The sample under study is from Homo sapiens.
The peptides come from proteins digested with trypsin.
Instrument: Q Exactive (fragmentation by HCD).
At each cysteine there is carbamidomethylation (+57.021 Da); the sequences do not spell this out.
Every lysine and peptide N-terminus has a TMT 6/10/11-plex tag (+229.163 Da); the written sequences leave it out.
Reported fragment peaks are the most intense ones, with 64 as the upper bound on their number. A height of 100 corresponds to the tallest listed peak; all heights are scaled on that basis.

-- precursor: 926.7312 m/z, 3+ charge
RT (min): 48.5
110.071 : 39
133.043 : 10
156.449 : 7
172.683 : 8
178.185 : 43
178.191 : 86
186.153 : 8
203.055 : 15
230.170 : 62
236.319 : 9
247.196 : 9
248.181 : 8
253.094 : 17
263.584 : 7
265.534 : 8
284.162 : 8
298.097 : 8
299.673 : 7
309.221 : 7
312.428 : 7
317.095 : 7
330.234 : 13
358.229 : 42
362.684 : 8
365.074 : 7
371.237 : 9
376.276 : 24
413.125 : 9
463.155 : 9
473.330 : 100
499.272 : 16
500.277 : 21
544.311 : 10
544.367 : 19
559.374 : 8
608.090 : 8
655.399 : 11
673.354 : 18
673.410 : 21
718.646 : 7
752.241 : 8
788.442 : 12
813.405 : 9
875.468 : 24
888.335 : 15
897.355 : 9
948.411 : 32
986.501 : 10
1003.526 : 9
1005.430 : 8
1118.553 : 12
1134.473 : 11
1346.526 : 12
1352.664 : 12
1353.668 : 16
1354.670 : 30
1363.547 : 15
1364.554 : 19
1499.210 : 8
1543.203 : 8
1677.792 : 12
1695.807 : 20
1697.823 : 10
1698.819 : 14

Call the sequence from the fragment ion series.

Precursor at m/z 926.7312 and 3+, hence neutral mass 2777.172 Da.

Here is the y series, read from the C-terminus and starting from water plus a proton (19.018):
y1 376.276: +357.258 = K(+229.16)
y2 473.330: +97.054 = P
y3 544.367: +71.037 = A
y4 673.410: +129.043 = E
y5 788.442: +115.032 = D
y6 875.468: +87.026 = S
y7 1003.526: +128.058 = Q
y8 1118.553: +115.027 = D
Subtracting the last y ion from MH+: 1659.63 = an unread stretch

b series, read from the N-terminus, starting from a proton (1.007):
b1 358.229: +357.222 = Q with the terminal +229.16
b2 544.311: +186.082 = W
b3 673.354: +129.043 = E
b5 948.411: +275.057 = a gap that may be C(+57.02) + D (this step gives no order)
b6 1005.430: +57.019 = G
b7 1134.473: +129.043 = E
b9 1363.547: +229.074 = a gap that may be D + N (this step gives no order)

b 1363.547 plus y 1118.553 differs from the neutral mass plus two protons by 297.09 = a gap that may be C(+57.02) + H (this step gives no order)

That gives QWE[275.057]GE[229.074][297.09]DQSDEAPK; these steps do not settle the rest.

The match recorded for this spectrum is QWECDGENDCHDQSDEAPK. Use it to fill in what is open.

275.057: C[Carbamidomethyl]D, 275.058 by calculation
229.074: ND, 229.070 by calculation
297.09: C[Carbamidomethyl]H, 297.090 by calculation
The whole peptide comes to 2777.170 Da, against 2777.172 measured.

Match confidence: secure
Matched peaks: immonium H = 110.071, immonium C(cam) = 133.043, cleaved tag = 230.170, int HD = 253.094, int CH = 298.097, a1 = 330.234, b1 = 358.229, y1 = 376.276, int DCH = 413.125, y2 = 473.330, b2 = 544.311, y3 = 544.367, y4-18 = 655.399, b3 = 673.354, y4 = 673.410, y5 = 788.442, y6 = 875.468, b12^2+ = 888.335, b5 = 948.411, y7-17 = 986.501, y7 = 1003.526, b6 = 1005.430, y8 = 1118.553, b7 = 1134.473, b9-17 = 1346.526, b9 = 1363.547, b9 isotope = 1364.554